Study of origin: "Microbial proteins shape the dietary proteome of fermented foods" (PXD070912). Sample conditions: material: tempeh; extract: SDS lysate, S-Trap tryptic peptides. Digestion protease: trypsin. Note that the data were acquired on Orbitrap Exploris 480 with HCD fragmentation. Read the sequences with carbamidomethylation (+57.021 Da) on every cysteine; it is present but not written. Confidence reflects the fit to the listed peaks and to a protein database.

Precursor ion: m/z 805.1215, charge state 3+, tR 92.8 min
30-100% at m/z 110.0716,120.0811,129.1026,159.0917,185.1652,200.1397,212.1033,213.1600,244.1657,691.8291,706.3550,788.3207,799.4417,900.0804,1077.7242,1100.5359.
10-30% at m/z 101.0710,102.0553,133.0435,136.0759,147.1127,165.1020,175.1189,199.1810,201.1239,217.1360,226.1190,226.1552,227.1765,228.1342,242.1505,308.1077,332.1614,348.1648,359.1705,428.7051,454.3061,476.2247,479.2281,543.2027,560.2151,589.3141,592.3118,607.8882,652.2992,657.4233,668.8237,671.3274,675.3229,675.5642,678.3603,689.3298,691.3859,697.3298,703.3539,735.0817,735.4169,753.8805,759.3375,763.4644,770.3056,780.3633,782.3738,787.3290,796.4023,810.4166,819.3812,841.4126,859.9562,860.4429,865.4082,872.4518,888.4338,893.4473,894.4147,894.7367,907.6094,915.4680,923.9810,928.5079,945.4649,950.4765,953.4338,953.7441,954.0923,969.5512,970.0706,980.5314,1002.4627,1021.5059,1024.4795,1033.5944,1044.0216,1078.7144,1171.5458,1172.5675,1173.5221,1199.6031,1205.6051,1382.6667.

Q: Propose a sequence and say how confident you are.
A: [Gln->pyro-Glu]-QVHQLNANPDVHGILVQLPLPK [0.99]

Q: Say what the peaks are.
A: y1-H2O+ (129.10), y2+ (244.17), H immonium (110.07), precursor-NH3+++ (799.44), y10+ (1077.72), b4+ (476.22), Q immonium (101.07), b8+ (888.43), y11++ (607.89), b3+ (348.16), b18++ (980.53), b17++ (923.98), y18++ (969.55), y4+ (454.31), b14++ (753.88), y20+++ isotope (735.42), a8+ (860.44), b15++ (810.42), b13++ (697.33), b11+ (1199.60), y8+ (907.61), b12++ (668.82), y19++ (1033.59), b5+ (589.31), y1+ (147.11), y12++ (657.42), y2-H2O+ (226.16), y20+++ (735.08), b6+ (703.35), b16++ (859.96), y14++ (763.46), b17-NH3++ (915.47)